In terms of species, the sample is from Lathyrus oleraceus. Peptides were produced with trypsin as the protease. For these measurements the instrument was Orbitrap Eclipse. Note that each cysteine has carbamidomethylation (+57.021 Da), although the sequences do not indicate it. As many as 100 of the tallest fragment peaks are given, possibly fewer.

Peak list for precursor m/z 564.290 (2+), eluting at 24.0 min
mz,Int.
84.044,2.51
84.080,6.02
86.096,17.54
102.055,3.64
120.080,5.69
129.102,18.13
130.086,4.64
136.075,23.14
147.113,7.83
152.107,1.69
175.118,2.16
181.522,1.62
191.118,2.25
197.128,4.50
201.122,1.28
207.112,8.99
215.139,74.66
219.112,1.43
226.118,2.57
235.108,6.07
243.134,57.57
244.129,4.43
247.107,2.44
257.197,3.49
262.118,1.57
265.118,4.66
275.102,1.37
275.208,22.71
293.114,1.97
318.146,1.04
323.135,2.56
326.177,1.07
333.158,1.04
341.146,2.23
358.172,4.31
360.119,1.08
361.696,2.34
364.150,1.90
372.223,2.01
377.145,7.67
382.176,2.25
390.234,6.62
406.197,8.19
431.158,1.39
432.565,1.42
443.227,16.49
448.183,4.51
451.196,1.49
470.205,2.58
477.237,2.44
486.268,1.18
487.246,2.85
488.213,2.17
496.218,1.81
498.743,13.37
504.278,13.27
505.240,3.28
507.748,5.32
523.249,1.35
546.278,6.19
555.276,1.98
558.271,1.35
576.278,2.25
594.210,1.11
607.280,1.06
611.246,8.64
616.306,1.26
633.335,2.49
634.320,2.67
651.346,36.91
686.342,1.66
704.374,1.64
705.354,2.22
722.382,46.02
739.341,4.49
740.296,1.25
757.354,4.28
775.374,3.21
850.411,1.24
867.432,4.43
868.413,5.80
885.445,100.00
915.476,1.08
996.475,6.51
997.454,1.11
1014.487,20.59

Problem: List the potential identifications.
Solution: LEYAFNDKK
Confidence in the match: 0.99

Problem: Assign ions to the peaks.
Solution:
immonium E-H2O 84.044
immonium K-NH3 84.080
immonium L/I 86.096
immonium E 102.055
immonium F 120.080
y1-H2O 129.102
y1-NH3 130.086
immonium Y 136.075
y1 147.113
int AF-CO 191.118
int YA-CO 207.112
a2 215.139
int AF 219.112
int YA 235.108
b2 243.134
y4-NH3²⁺ 244.129
y2-H2O 257.197
int FN 262.118
int EY-CO 265.118
int EY-H2O 275.102
y2 275.208
int EY 293.114
y5²⁺ 326.177
int AFN 333.158
int NDK 358.172
y6²⁺ 361.696
int EYA 364.150
y3-H2O 372.223
int FND 377.145
int YAF 382.176
y3 390.234
b3 406.197
y7²⁺ 443.227
int AFND 448.183
b4 477.237
y4-H2O 486.268
y4-NH3 487.246
int YAFN 496.218
y8-H2O²⁺ 498.743
y4 504.278
int FNDK 505.240
y8²⁺ 507.748
y5-H2O 633.335
y5-NH3 634.320
y5 651.346
y6-H2O 704.374
y6-NH3 705.354
y6 722.382
y7-H2O 867.432
y7-NH3 868.413
y7 885.445
y8-H2O 996.475
y8-NH3 997.454
y8 1014.487